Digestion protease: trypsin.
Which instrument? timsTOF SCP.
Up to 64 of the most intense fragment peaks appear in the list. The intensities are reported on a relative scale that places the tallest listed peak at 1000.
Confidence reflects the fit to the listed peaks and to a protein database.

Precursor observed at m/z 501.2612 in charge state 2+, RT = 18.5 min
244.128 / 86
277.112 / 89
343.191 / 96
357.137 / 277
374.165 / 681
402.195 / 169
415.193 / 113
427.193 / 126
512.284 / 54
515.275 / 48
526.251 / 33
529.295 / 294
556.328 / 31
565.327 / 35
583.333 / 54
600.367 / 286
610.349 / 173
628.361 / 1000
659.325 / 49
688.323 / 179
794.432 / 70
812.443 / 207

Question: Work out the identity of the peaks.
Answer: 277.112 = y3 +SNG, 374.165 = y4 +P, 244.128 = b2 +KD, 529.295 = b5 +TIA, 628.361 = b6 +V, 812.443 = b8 +PS, 357.137 = y4-NH3, 526.251 = y6-H2O, 610.349 = b6-H2O, 794.432 = b8-H2O, 600.367 = a6

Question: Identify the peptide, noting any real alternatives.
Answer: KDTIAVPSNG
ID confidence: 99%

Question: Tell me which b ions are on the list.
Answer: b2, b5, b6 and b8.

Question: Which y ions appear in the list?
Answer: y3 and y4.

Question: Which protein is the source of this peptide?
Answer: Laccase BP76 (A0A0S3AND7), residues 587 to 596.